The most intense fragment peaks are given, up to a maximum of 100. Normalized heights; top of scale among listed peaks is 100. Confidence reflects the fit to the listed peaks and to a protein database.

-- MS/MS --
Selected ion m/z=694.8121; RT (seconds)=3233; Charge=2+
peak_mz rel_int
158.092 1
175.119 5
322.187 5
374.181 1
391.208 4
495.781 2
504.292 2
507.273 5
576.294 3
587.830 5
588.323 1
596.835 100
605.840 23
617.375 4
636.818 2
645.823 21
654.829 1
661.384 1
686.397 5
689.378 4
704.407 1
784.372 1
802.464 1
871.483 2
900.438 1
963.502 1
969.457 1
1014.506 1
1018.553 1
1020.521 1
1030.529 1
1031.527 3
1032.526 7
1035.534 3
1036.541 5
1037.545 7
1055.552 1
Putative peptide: (tmtpro)-SDS(ph)LLS(ph)FR
Posterior probability: 0.95
Competing matches: (tmtpro)-S(ph)DSLLS(ph)FR, probability 0.05
These differ only in where the modification sits.
PTMs: a TMTpro tag on the N-terminus, phosphorylation on S3 and phosphorylation on S6
Elemental formula: C48[13C]7H92N12[15N]2O23P2
Monoisotopic mass: 1387.6111 Da
Precursor error: -1.0 ppm
Backbone bonds with an ion: 4 of 7
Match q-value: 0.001
Taxon: Homo sapiens
Observed mass: 1387.610 Da
Peak labels for the first candidate:
158.092 y1-NH3
175.119 y1
322.187 y2
391.208 y3-H3PO4
504.292 y4-H3PO4
507.273 b2
576.294 b3-H3PO4
617.375 y5-H3PO4
645.823 precursor-H3PO4^2
689.378 b4-H3PO4
784.372 y6-H3PO4
802.464 b5-H3PO4
900.438 b5
969.457 b6-H3PO4

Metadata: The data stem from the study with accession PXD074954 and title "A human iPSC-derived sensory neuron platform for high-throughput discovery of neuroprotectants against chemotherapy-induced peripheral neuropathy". Sample from Homo sapiens. Sample details: run type: fraction series; extract: Fe-NTA phosphopeptide enrichment; fraction: 7. The digestion used trypsin. Spectra were recorded on Orbitrap Ascend using HCD fragmentation.